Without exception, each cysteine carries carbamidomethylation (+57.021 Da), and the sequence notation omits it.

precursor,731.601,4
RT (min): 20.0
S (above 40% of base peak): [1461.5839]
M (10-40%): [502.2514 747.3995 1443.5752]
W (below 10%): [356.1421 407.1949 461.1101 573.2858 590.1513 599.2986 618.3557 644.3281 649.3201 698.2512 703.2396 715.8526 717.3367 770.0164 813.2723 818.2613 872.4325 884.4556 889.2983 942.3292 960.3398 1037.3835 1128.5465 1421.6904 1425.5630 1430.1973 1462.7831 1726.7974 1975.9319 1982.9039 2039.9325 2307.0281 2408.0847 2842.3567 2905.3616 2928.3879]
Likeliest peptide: SM[Oxidation]NNVGRPTRPEAANDAANGHETLTGAR
Estimated probability: 0.60
Neutral mass: 2922.375 Da
Fragment annotation:
y6	618.3557
y7	747.3995
y8	884.4556
y12^2+	599.2986
b16	1726.7974
b19	1982.9039
b20	2039.9325
b20-CH4SO	1975.9319

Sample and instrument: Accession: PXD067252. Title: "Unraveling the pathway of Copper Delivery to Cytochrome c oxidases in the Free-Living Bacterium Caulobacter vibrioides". The sample under study is from Caulobacter vibrioides NA1000. Sample details: strain: NA1000; material: whole cells. Digestion enzyme: trypsin. Source instrument: timsTOF Pro.